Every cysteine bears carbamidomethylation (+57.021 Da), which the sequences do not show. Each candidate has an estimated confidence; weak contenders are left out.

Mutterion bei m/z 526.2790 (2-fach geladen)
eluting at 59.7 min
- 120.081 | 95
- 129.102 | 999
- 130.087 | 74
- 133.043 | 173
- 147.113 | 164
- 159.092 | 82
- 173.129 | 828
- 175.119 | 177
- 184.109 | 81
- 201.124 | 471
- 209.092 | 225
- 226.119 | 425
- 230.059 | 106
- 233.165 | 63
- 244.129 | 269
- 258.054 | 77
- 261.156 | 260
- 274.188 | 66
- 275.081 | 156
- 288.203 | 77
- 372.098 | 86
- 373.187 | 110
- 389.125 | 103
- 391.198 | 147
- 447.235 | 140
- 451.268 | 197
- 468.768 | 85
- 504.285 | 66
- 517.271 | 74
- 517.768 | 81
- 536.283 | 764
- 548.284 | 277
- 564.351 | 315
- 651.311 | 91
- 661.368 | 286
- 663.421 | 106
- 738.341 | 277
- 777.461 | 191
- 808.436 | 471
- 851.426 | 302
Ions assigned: 120.081 -> F immonium | 129.102 -> y1-H2O | 130.087 -> y1-NH3 | 147.113 -> y1 | 159.092 -> W immonium | 226.119 -> b2-H2O | 244.129 -> b2 | 261.156 -> y2 | 373.187 -> b3-H2O | 391.198 -> b3 | 447.235 -> y3 | 468.768 -> y7++ | 504.285 -> b4 | 517.768 -> parent-NH3++ | 548.284 -> y4 | 661.368 -> y5 | 808.436 -> y6
Best hit: DKFLTWNK
How sure: 90%
Chemical formula: C50H74N12O13
Theoretical neutral mass: 1050.5498 Da
Share of listed intensity explained: 45%
Observed mass: 1050.543 Da
Stretches of unproven order: none
Apparently also in the isolation window: CNNVLYIR [z=2] - 175.119 -> y1 | 275.081 -> b2 | 288.203 -> y2 | 389.125 -> b3 | 451.268 -> y3 | 564.351 -> y4 | 663.421 -> y5 | 777.461 -> y6

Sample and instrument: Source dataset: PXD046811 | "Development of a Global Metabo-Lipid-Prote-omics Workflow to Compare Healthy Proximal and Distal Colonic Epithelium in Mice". Organism: Mus musculus. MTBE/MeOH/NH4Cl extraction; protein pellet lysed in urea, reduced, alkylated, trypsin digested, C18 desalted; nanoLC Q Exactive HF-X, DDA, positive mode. Recorded for this sample: genotype: wild type; health: healthy. enzyme=trypsin. Spectra were acquired by HCD fragmentation; the instrument was Q Exactive HF-X.